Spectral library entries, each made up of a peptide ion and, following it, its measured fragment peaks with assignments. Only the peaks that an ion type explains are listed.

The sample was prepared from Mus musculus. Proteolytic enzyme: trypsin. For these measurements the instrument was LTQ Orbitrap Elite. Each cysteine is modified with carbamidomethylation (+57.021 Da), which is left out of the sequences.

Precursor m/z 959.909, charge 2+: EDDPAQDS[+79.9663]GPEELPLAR
141.102 7 int PA-CO
169.097 8 int PA
175.119 19 y1
227.066 5 b2-H2O
227.103 5 int PE
246.156 9 y2
284.124 5 int DPA
297.156 15 int PAQ
342.094 6 b3-H2O
356.145 6 int PEE
359.240 5 y3
412.183 16 int DPAQ
439.146 19 b4-H2O
439.266 7 y4-NH3
456.293 100 y4
510.184 12 b5-H2O
528.194 6 b5
569.377 37 y5
656.253 7 b6
680.410 5 y6-H2O
698.421 17 y6
731.372 18 y14-H3PO4(2+)
780.360 12 y14(2+)
924.516 21 y8
981.537 28 y9
1050.556 20 y10-H3PO4
1148.535 8 y10
1165.585 66 y11-H3PO4
1263.561 5 y11
1293.644 12 y12-H3PO4
1364.675 7 y13-H3PO4
1374.596 6 y12-NH3
Confidence in the match: 99%